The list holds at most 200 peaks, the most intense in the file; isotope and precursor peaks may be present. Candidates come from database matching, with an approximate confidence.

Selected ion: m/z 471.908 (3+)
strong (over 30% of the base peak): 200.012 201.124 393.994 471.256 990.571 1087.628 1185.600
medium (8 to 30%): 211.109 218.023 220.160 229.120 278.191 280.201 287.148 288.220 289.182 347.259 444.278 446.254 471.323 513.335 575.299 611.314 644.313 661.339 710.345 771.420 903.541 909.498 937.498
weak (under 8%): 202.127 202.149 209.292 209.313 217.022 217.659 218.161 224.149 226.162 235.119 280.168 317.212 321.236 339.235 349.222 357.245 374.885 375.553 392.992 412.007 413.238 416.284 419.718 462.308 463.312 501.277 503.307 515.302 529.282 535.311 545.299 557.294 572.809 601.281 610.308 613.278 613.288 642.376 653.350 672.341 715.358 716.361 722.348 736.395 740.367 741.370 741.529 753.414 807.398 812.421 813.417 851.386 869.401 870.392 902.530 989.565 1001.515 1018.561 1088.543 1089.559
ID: EVPSK[+4.0251]EEPS[+79.9663]PVK[+4.0251]
How sure: confident, 99%
Other contenders: none close
Modifications: a SILAC label on K5, phosphorylation on S9 and a SILAC label on K12
Molecular formula: C58H89[2H]8N14O24P
Theoretical neutral mass: 1412.7040 Da
Share of listed intensity explained: 48%
Source protein: Microtubule-associated protein 1B (MAP1B, P46821)
Location: 606-617
Residues whose order the peaks leave open: E1-V2, P8-S9, P10-K12
What each peak is: 347.26 = y3, 611.31 = y5, 740.37 = y6, 869.40 = y7, 1001.52 = y8, 501.28 = y8^2, 1088.54 = y9, 1185.60 = y10, 229.12 = b2, 416.28 = y4-H3PO4, 513.34 = y5-H3PO4, 642.38 = y6-H3PO4, 722.35 = y6-H2O, 771.42 = y7-H3PO4, 851.39 = y7-H2O, 903.54 = y8-H3PO4, 990.57 = y9-H3PO4, 1087.63 = y10-H3PO4, 211.11 = b2-H2O, 201.12 = a2, 202.15 = internal SK[+4.0251]-H2O, 220.16 = internal SK[+4.0251], 317.21 = internal PSK[+4.0251], 446.25 = internal PSK[+4.0251]E, 575.30 = internal PSK[+4.0251]EE, 202.13 = a2 M+1, 870.39 = y7 M+1, 1089.56 = y9 M+1

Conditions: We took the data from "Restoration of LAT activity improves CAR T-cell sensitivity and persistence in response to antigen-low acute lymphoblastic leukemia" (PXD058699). The analysed material came from Homo sapiens. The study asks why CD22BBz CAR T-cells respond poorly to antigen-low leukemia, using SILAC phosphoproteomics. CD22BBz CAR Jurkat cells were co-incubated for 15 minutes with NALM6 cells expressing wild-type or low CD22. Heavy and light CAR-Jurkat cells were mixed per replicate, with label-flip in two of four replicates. Protein cleavage by trypsin. MS instrument: Q Exactive HF-X. Fragment peaks have been charge-reduced to 1+ wherever their charge could be determined.